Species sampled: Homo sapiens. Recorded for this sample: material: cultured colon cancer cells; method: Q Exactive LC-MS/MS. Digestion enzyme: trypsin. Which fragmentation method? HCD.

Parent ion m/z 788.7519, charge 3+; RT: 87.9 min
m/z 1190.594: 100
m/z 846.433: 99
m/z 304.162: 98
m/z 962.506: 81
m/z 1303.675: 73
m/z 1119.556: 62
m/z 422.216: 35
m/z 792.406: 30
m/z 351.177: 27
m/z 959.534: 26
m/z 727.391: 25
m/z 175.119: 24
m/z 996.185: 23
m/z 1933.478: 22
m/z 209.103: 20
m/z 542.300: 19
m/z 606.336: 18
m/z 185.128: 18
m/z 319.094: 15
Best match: (+43.01)-VAHALAEGLGVIAC(+57.02)IGEKLDER (firm, 99%)
Chemical formula: C101H170N30O33S
Theoretical neutral mass: 2363.2267 Da
Precursor error: +3.0 ppm
Protein's organism: Homo sapiens
Order not shown by the fragments: V1-H3, L5-A6, E7-G8, L9-G10, C14-I15, G16-D20
Peak labels: y1+ 175.119, y2+ 304.162, y7+ 846.433, y9+ 1119.556, y10+ 1190.594, y11+ 1303.675, b3+ 351.177, b4+ 422.216, b6+ 606.336, b8+ 792.406, b10+ 962.506, AL internal 185.128, AH internal 209.103